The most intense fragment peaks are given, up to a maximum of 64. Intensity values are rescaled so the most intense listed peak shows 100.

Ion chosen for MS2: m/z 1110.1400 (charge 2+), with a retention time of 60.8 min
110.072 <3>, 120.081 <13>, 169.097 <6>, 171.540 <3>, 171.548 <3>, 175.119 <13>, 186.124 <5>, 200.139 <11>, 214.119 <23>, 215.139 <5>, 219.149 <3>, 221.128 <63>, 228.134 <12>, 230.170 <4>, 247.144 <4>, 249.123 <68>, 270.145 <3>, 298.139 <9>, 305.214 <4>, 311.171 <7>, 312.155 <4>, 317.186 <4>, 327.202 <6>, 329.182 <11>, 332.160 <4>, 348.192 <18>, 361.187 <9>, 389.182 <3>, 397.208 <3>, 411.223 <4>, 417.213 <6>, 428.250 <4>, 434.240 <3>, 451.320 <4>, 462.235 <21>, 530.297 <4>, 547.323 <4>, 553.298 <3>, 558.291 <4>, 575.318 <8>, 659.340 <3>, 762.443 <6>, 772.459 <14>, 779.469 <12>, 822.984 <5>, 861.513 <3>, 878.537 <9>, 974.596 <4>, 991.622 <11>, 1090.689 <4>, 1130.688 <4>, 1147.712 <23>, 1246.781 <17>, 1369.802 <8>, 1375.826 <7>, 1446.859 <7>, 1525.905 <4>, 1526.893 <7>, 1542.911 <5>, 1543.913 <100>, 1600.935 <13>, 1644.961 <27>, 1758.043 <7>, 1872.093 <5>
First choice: TFVNITPAEVGVLVGK[+304.2071]DR (prob. 99%)
Calculated monoisotopic mass: 2218.2646 Da; Error: +0.4 ppm; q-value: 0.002; Measured neutral mass: 2218.265 Da; Stretches of unproven order: T1-F2, G15-D17
Ions assigned: imm. F at 120.08 | internal-PA at 169.10 | y1 at 175.12 | internal-VN-CO at 186.12 | internal-NI-CO at 200.14 | internal-VN at 214.12 | internal-IT at 215.14 | internal-FV-CO at 219.15 | a2 at 221.13 | internal-NI at 228.13 | internal-FV at 247.14 | b2 at 249.12 | internal-TPA at 270.15 | internal-PAE at 298.14 | whole tag at 305.21 | internal-NIT-H2O at 311.17 | internal-VNI at 327.20 | internal-NIT at 329.18 | b3 at 348.19 | internal-FVN at 361.19 | internal-PAEV at 397.21 | internal-VNIT at 428.25 | a4 at 434.24 | b4 at 462.24 | a5 at 547.32 | internal-PAEVGV at 553.30 | b5-NH3 at 558.29 | b5 at 575.32 | b6-NH3 at 659.34 | y4-NH3 at 762.44 | y12²⁺ at 772.46 | y4 at 779.47 | y13²⁺ at 822.98 | y5-NH3 at 861.51 | y5 at 878.54 | y6-NH3 at 974.60 | y6 at 991.62 | y7 at 1090.69 | y8-NH3 at 1130.69 | y8 at 1147.71 | y9 at 1246.78 | y10 at 1375.83 | y11 at 1446.86 | y12-H2O at 1525.91 | y12-NH3 at 1526.89 | y12 at 1543.91 | y13 at 1644.96 | y14 at 1758.04 | y15 at 1872.09

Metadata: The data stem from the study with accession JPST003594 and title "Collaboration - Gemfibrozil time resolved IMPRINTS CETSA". The sample material stems from Homo sapiens. Conditions of this sample: strain: PC3; fraction: 12. The proteins underwent trypsin digestion. Data were collected with HCD fragmentation on Q Exactive.